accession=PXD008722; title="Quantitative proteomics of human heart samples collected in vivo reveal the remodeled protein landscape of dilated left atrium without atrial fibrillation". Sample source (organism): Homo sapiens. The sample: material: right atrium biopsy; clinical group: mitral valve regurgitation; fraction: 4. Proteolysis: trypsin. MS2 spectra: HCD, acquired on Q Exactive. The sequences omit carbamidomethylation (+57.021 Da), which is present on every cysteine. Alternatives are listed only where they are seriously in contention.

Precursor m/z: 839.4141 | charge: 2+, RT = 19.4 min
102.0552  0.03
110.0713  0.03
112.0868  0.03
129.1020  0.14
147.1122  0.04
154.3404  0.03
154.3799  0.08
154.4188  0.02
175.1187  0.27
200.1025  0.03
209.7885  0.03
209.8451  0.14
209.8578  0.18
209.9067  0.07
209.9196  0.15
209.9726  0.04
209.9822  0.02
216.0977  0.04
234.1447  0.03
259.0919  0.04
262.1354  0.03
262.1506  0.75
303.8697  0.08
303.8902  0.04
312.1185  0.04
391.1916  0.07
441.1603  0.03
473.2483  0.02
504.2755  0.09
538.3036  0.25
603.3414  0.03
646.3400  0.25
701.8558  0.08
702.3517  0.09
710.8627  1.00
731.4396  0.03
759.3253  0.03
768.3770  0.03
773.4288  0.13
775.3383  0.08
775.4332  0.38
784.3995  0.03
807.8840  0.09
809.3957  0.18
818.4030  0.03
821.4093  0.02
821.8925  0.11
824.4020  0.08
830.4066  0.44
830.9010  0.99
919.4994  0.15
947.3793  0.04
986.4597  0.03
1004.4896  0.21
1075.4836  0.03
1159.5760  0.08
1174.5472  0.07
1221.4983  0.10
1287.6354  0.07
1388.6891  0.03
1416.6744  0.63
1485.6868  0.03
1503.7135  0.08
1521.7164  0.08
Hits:
* AADESERGMKVIESR: 99%
Modified residues: none | Chemical formula: C67H116N22O26S | Precursor error: -0.9 ppm | Cleavages seen: 11 of 14 | Protein match: Tropomyosin alpha-1 chain (TPM1, P09493) | Protein positions: 119-133 | Measured neutral mass: 1676.814 Da | Order not fixed by the main ion series: S5-E6, G8-M9
Fragment matches: [(175.1187, "y1"), (262.1506, "y2"), (391.1916, "y3"), (504.2755, "y4"), (603.3414, "y5"), (731.4396, "y6"), (919.4994, "y8"), (538.3036, "y9^2"), (646.3400, "y11^2"), (710.8627, "y12^2"), (768.3770, "y13^2"), (759.3253, "b7"), (947.3793, "b9"), (1075.4836, "b10"), (1174.5472, "b11"), (1287.6354, "b12"), (1416.6744, "b13"), (1503.7135, "b14"), (701.8558, "y12-H2O^2"), (702.3517, "y12-NH3^2"), (1485.6868, "b14-H2O"), (1388.6891, "a13"), (830.4066, "precursor-H2O^2"), (830.9010, "precursor-NH3^2"), (102.0552, "E immonium"), (112.0868, "R-NH3 immonium")]